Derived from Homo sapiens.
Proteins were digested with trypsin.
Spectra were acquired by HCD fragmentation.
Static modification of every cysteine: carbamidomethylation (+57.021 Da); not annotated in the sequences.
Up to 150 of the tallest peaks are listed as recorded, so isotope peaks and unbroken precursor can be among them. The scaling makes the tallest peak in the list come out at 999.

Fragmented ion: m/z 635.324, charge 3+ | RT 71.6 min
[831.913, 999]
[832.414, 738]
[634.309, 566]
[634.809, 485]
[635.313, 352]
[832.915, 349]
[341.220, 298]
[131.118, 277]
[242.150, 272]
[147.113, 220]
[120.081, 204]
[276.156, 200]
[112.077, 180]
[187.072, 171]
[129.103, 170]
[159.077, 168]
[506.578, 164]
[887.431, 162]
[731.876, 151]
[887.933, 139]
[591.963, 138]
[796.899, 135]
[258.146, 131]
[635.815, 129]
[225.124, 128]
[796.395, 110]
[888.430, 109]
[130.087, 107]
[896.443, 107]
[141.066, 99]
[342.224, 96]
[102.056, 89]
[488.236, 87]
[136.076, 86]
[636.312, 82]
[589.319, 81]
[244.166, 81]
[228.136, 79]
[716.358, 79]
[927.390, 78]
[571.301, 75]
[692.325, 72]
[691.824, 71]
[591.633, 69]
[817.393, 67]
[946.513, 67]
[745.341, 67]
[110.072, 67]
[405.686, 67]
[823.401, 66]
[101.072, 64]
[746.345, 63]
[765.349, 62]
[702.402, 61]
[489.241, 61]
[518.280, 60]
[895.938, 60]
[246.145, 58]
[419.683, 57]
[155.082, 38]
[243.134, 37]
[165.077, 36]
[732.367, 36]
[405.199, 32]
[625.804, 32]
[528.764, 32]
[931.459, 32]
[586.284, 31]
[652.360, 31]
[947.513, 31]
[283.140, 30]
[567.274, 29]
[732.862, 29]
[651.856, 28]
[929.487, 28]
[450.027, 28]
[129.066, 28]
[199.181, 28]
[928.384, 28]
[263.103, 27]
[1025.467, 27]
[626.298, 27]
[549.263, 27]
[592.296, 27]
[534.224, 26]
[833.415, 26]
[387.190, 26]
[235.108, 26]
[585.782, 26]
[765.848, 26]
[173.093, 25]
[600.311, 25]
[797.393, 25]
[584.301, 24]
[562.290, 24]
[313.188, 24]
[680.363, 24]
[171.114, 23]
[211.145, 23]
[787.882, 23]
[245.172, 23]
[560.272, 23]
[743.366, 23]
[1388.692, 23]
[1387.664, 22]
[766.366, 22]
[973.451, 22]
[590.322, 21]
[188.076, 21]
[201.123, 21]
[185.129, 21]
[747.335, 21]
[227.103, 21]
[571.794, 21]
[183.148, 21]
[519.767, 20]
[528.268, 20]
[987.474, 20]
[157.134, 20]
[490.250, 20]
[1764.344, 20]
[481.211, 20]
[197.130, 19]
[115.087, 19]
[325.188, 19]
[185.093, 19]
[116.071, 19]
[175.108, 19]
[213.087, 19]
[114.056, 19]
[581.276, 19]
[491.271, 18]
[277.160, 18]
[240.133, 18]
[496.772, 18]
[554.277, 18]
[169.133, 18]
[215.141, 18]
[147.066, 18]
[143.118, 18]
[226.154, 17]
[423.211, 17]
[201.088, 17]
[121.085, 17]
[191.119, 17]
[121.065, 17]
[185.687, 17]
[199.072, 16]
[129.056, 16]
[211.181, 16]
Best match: LQAECSRQTQLALEEK [99%]
Elemental formula: C78H134N24O29S | Calculated mass: 1902.9469 Da | Explained intensity: 43% | Cleavages seen: 12 of 15 | Source protein: Plasmalemma vesicle-associated protein (PLVAP, Q9BX97) | Observed mass: 1902.950 Da
Peak assignments: 101.07 = imm Q; 102.06 = imm E; 129.10 = y1-H2O; 130.09 = y1-NH3; 147.11 = y1; 225.12 = b2-NH3; 242.15 = b2; 258.15 = y2-H2O; 276.16 = y2; 277.16 = y2 M+1; 313.19 = b3; 387.19 = y3-H2O; 405.20 = y3; 518.28 = y4; 589.32 = y5; 590.32 = y5 M+1; 651.86 = y11²⁺; 652.36 = y11²⁺ M+1; 702.40 = y6; 731.88 = y12²⁺; 787.88 = y13-NH3²⁺; 796.40 = y13²⁺; 796.90 = y13²⁺ M+1; 797.39 = y13²⁺ M+2; 823.40 = y14-NH3²⁺; 831.91 = y14²⁺; 832.41 = y14²⁺ M+1; 832.92 = y14²⁺ M+2; 833.42 = y14²⁺ M+3; 887.43 = y15-NH3²⁺; 887.93 = y15-NH3²⁺ M+1; 888.43 = y15-NH3²⁺ M+2; 895.94 = y15²⁺; 896.44 = y15²⁺ M+1; 973.45 = b8